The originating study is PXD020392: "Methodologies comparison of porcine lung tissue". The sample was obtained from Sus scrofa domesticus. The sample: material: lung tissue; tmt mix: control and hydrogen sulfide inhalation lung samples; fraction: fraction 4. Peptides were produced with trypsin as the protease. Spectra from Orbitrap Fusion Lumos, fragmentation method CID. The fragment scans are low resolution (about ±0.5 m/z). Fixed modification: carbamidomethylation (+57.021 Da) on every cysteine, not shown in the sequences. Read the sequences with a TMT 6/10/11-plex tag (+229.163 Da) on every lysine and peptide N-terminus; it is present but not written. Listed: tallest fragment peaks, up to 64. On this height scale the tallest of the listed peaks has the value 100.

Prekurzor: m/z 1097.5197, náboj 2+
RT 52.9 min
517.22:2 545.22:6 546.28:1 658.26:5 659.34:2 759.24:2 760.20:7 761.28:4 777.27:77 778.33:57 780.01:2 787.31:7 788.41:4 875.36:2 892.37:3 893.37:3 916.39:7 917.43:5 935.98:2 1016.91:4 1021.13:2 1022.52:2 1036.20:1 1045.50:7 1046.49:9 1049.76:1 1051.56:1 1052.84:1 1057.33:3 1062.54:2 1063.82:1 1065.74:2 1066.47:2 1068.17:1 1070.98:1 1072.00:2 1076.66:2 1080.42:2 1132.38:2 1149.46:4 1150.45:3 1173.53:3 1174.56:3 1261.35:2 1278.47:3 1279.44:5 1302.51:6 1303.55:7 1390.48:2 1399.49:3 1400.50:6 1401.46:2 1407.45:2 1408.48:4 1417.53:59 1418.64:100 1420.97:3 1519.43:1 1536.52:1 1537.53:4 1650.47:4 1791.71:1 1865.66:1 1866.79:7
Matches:
  VSEIEEEQEDPYLNDR | 0.99
Elemental formula: C90[13C]4H145N22[15N]O37
Monoisotopic mass: 2193.0276 Da
Explained intensity: 45%
Bonds covered: 8 of 15
Measured neutral mass: 2193.025 Da
Order taken from the database: V1-E3, P11-R16
Explained peaks:
| m/z | ion |
|---|---|
| 777.27 | y6 |
| 1417.53 | b10 |
| 1045.50 | b7 |
| 787.31 | b5 |
| 916.39 | b6 |
| 545.22 | b3 |
| 1302.51 | b9 |
| 1400.50 | b10-NH3 |
| 917.43 | b6 13C |
| 658.26 | b4 |
| 788.41 | b5 13C |
| 1149.46 | y9 |
| 892.37 | y7 |
| 1173.53 | b8 |
| 1278.47 | y10 |
| 1399.49 | b10-H2O |
| 1150.45 | y9 13C |
| 759.24 | y6-H2O |
| 1390.48 | y11-NH3 |
| 1407.45 | y11 |
| 1401.46 | b10-NH3 13C |
| 659.34 | b4 13C |
| 546.28 | b3 13C |